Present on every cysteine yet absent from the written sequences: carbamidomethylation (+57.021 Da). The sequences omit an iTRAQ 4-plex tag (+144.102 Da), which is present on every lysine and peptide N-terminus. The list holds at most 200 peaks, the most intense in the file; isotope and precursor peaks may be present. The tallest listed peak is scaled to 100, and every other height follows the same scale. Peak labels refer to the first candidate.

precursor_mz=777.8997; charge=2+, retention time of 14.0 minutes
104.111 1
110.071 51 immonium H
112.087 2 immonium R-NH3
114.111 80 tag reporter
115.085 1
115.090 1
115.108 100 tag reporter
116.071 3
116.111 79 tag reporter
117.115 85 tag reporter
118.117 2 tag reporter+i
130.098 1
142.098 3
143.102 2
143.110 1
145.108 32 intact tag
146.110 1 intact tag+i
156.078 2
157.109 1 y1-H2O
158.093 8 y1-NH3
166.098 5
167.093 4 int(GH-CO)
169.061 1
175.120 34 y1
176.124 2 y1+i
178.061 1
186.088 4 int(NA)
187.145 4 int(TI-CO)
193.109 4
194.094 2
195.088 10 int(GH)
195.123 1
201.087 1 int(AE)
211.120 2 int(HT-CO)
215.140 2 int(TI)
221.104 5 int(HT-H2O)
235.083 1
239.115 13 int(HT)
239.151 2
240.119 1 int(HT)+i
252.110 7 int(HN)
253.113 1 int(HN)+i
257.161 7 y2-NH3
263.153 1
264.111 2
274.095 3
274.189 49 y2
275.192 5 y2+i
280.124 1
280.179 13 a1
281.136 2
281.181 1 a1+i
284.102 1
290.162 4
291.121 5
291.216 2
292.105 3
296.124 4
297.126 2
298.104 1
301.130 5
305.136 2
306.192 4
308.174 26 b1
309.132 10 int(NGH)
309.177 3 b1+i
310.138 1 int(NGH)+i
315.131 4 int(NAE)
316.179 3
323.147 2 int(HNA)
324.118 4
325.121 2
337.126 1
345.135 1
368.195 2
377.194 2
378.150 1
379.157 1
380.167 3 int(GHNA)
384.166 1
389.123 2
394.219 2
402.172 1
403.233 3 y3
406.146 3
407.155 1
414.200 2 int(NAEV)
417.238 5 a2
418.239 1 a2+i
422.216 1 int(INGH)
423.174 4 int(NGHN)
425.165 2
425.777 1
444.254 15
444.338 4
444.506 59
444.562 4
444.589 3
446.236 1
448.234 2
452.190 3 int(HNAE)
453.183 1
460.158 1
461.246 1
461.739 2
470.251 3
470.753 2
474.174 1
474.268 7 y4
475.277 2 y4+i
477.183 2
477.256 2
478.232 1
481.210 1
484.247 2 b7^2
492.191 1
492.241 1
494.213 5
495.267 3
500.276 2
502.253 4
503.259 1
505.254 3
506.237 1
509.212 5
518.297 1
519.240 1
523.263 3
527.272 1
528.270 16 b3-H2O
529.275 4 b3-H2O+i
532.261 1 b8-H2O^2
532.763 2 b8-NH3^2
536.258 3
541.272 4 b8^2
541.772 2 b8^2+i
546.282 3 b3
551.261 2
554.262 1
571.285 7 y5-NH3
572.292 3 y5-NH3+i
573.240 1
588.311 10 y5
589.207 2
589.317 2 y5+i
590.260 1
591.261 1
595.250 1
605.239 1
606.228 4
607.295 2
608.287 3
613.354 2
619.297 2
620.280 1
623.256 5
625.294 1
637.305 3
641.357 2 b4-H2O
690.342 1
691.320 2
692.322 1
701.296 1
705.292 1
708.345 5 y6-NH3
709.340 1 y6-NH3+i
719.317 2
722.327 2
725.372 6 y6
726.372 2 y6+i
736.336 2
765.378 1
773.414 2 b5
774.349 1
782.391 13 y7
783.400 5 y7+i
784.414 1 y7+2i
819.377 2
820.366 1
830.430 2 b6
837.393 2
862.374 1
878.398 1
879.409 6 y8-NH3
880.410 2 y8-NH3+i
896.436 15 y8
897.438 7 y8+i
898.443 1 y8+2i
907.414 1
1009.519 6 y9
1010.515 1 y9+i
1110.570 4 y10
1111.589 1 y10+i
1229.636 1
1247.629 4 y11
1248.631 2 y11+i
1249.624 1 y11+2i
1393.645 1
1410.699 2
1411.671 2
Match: YHTINGHNAEVR
Estimated confidence: very strong, 99%
Modified residues: only the fixed ones | Elemental formula: C64[13C]3H103N22[15N]O20 | Error: +1.8 ppm | Source protein: Heterogeneous nuclear ribonucleoproteins A2/B1 (HNRNPA2B1, P22626) | Protein positions: 174-185 | Organism: Homo sapiens | Measured neutral mass: 1553.785 Da

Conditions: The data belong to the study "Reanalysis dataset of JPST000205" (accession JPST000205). Taxon: Homo sapiens. Experimental condition: strain: HCT116; material: cells; health: colorectal cancer; itraq mix: metastatic clone (116, 117) vs non-metastatic parent clone (114, 115). Proteolysis was carried out with trypsin. The spectra were recorded on LTQ Orbitrap Velos.